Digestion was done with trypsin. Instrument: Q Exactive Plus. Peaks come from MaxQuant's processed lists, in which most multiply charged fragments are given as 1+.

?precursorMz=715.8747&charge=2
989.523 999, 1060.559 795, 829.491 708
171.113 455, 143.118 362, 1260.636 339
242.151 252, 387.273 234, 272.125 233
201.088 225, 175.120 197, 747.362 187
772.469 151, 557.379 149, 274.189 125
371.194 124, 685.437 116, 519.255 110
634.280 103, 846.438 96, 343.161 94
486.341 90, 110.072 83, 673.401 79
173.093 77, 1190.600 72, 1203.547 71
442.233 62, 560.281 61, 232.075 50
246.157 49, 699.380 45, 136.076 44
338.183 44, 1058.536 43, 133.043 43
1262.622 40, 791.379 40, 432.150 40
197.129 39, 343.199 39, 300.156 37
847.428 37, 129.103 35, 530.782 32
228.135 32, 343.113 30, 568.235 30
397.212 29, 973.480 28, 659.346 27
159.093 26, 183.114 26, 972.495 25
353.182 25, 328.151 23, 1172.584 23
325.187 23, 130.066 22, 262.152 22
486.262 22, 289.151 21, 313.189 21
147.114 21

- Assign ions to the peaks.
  {"175.120": "y1", "274.189": "y2", "387.273": "y3", "486.341": "y4", "557.379": "y5", "685.437": "y6", "772.469": "y7", "829.491": "y8", "989.523": "y9", "1060.559": "y10", "530.782": "y10++", "1260.636": "y12", "171.113": "b2", "242.151": "b3", "371.194": "b4", "442.233": "b5", "972.495": "y9-NH3", "486.262": "y9-H2O++", "1172.584": "y11-NH3", "353.182": "b4-H2O", "143.118": "a2", "343.199": "a4", "173.093": "internal AE-CO", "201.088": "internal AE", "232.075": "internal AC[+57.0215]", "272.125": "internal AEA", "300.156": "internal VAE", "133.043": "imm. C(cam)"}

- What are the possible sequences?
  AVAEAC[+57.0215]GSQAVIVR [very strong]